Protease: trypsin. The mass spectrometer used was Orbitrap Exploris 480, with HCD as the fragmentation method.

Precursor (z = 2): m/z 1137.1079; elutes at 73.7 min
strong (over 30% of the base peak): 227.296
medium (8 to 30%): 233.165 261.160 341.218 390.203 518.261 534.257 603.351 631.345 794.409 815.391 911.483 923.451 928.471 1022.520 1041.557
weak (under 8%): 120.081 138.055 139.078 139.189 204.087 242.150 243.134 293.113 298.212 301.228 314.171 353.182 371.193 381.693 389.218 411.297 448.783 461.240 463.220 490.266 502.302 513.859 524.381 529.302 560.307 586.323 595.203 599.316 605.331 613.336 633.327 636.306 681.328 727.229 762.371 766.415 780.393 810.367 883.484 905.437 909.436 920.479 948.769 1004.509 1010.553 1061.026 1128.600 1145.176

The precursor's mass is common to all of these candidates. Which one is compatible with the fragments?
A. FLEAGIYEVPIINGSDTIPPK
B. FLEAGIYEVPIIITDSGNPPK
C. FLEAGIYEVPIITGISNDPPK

B
How many b and y ions does each candidate match? 11 for A, 13 for B and 11 for C.

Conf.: 0.99
Identified fragments:
- 120.081: F immonium
- 233.165: a2
- 242.150: internal AGI
- 261.160: b2
- 314.171: internal LEA
- 341.218: y3
- 371.193: internal LEAG
- 390.203: b3
- 461.240: b4
- 463.220: internal GIYE
- 490.266: a5
- 518.261: b5
- 599.316: y6
- 603.351: a6
- 613.336: b6-H2O
- 631.345: b6
- 766.415: a7
- 794.409: b7
- 815.391: y8
- 905.437: b8-H2O
- 923.451: b8
- 928.471: y9
- 1004.509: b9-H2O
- 1022.520: b9
- 1041.557: y10
- 1128.600: precursor-NH3^2+